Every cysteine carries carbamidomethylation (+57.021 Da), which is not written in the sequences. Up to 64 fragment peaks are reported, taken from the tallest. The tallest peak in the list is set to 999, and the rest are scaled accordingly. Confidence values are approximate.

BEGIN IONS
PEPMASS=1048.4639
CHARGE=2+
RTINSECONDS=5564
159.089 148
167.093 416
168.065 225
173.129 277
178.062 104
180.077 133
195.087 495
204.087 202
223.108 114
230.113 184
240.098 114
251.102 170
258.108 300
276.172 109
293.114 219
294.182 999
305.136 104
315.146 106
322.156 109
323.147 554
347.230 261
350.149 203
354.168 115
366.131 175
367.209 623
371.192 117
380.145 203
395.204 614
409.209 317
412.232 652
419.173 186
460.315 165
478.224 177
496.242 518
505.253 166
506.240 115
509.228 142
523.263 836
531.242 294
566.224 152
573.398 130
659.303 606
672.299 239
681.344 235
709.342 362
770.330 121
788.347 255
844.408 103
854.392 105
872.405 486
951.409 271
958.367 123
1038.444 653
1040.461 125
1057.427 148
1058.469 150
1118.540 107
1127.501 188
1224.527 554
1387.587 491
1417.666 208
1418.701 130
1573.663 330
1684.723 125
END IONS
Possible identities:
  SIGHQWYWSYEYSDFK	99%
PTMs: none | Formula: C101H126N22O28 | Precursor mass error: +1.0 ppm | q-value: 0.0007 | Residues the ladder does not order: S1-H4, F15-K16
Marked peaks:
ion	m/z
internal GH-28	167.093
a2	173.129
internal GH	195.087
internal SY-28	223.108
internal SY	251.102
y2-18	276.172
internal YE	293.114
y2	294.182
internal QW	315.146
internal WY-28	322.156
internal GHQ	323.147
internal WY	350.149
internal YSD	366.131
a4	367.209
internal SYE	380.145
b4	395.204
y3	409.209
y4	496.242
b5-18	505.253
b5-17	506.240
internal GHQW	509.228
b5	523.263
internal WSYE	566.224
y5	659.303
a6	681.344
b6	709.342
y6-18	770.330
y6	788.347
a7	844.408
b7-18	854.392
b7	872.405
y7	951.409
y8	1038.444
b9-18	1127.501
y9	1224.527
y10	1387.587
y11	1573.663
Likely co-fragmented peptide: QEIECQNQEYSLLLSIK, 2+, precursor 1048.02. Ions: b2 258.108, y3 347.230, b3 371.192, y4 460.315, y5 573.398

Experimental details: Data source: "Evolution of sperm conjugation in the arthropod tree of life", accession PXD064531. Experimental condition: organism: Lepyronia quadrangularis; material: spermatostyles (pooled from several males); extract: SDS-PAGE gel slice, in-gel tryptic digest; fraction: gel slice 3. Digestion protease: trypsin. Mass spectrometer: Orbitrap Fusion Lumos.